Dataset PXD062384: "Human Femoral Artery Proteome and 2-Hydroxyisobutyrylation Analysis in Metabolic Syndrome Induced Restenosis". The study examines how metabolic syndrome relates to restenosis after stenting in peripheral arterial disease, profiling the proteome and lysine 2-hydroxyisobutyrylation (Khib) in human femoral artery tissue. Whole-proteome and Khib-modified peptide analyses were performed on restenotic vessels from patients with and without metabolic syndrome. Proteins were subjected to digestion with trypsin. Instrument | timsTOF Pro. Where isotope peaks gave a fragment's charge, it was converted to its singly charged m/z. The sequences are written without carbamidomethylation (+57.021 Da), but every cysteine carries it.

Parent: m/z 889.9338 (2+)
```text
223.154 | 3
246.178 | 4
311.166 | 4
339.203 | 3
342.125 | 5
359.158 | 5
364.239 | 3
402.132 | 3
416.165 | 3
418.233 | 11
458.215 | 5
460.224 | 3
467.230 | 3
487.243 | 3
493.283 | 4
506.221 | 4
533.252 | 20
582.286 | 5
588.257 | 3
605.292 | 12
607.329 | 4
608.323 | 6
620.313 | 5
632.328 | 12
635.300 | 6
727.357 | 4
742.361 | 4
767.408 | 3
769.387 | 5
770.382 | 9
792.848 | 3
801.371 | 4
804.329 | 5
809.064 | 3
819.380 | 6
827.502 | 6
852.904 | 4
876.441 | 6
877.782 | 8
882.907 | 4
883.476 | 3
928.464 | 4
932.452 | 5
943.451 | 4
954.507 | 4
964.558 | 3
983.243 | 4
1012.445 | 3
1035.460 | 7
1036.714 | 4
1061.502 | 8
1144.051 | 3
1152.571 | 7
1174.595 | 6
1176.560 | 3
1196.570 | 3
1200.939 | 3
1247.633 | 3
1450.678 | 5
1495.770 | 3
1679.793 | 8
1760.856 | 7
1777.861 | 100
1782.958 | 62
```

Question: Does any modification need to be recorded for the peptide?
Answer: Yes. The peptide carries the following: deamidation on N11.

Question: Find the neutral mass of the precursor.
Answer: A neutral mass of 1777.853 Da follows from (m/z − 1.00728) × 2.

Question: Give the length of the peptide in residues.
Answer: It contains 15 residues.

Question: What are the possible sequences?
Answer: VTQEFLEYHVN(deam)GDVK
Confidence: 95%

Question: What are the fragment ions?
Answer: [(246.178, "y2+"), (418.233, "y4+"), (533.252, "y5+"), (632.328, "y6+"), (769.387, "y7+"), (932.452, "y8+"), (1061.502, "y9+"), (1174.595, "y10+"), (1450.678, "y12+"), (1679.793, "y14+"), (605.292, "b5+"), (458.215, "y8-NH3++"), (311.166, "b3-H2O+"), (588.257, "b5-NH3+"), (359.158, "int. TQE")]

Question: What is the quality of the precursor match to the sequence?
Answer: The mass error is +0.4 ppm, as the calculated m/z is 889.9334.

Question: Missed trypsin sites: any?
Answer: No missed sites.

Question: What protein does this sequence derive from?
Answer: Epididymis-specific alpha-mannosidase (MAN2B2, Q9Y2E5), residues 613 to 627.

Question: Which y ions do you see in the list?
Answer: y2, y4, y5, y6, y7, y8, y9, y10, y12 and y14.